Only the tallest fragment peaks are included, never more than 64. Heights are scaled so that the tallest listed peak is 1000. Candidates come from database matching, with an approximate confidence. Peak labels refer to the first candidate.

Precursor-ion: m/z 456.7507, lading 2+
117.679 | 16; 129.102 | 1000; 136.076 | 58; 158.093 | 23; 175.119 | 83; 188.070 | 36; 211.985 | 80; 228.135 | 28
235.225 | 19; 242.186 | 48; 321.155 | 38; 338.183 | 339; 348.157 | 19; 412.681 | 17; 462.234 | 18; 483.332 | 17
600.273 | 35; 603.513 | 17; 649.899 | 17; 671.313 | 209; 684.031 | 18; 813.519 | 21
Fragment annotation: 338.183 = y2 | 671.313 = y5 | 175.119 = y1 | 136.076 = imm(Y) | 242.186 = b2 | 321.155 = y2-NH3 | 600.273 = y4 | 158.093 = y1-NH3 | 462.234 = int. KAFD
ID: LKAFDYR
Reliability: 99%
Formula: C43H65N11O11; Monoisotopic mass: 911.4865 Da; Mass error: +0.4 ppm; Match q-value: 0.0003

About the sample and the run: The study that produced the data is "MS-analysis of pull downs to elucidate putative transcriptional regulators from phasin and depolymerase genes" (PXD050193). The sample analysed here came from Cupriavidus necator H16. Conditions of this sample: strain: Re2058/pCB113 (derived from H16); material: promoter pull-down eluate from crude protein extract; medium: mineral salts medium with canola oil and urea; treatment: promoter DNA pull-down. Proteolytic enzyme: trypsin. For these measurements the instrument was Q Exactive HF. Where isotope peaks gave a fragment's charge, it was converted to its singly charged m/z.